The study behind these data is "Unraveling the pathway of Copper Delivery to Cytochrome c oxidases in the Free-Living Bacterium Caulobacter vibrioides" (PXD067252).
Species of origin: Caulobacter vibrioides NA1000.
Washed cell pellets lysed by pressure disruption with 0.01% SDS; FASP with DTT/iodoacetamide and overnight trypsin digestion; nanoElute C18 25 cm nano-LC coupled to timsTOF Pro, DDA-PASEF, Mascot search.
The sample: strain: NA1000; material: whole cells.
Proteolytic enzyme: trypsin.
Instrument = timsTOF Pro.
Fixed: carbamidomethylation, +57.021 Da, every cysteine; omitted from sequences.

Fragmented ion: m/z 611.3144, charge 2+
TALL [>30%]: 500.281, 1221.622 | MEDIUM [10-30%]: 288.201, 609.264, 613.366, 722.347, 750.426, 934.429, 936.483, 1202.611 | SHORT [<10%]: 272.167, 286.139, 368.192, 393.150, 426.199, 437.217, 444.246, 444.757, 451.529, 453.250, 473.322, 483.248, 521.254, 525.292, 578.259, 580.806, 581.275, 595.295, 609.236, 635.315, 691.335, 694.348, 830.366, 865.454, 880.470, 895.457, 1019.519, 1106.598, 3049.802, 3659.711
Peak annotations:
| m/z | ion |
|---|---|
| 288.201 | y2 |
| 500.281 | y4 |
| 613.366 | y5 |
| 750.426 | y6 |
| 865.454 | y7 |
| 936.483 | y8 |
| 525.292 | y9(2+) |
| 1106.598 | y10 |
| 286.139 | b3 |
| 609.264 | b6 |
| 722.347 | b7 |
| 934.429 | b9 |
| 694.348 | a7 |
| 1221.622 | parent |
| 437.217 | LADH internal |
First choice: DGLADHLPDLR, probability 99%
Modified residues: none
Precursor error: -0.6 ppm
Explained intensity: 73%
Source protein: Metallophosphatase domain protein (CCNA_03353, A0A0H3CEN8)
Species: Caulobacter vibrioides
Measured neutral mass: 1220.614 Da
Order not shown by the fragments: P8-D9, L10-R11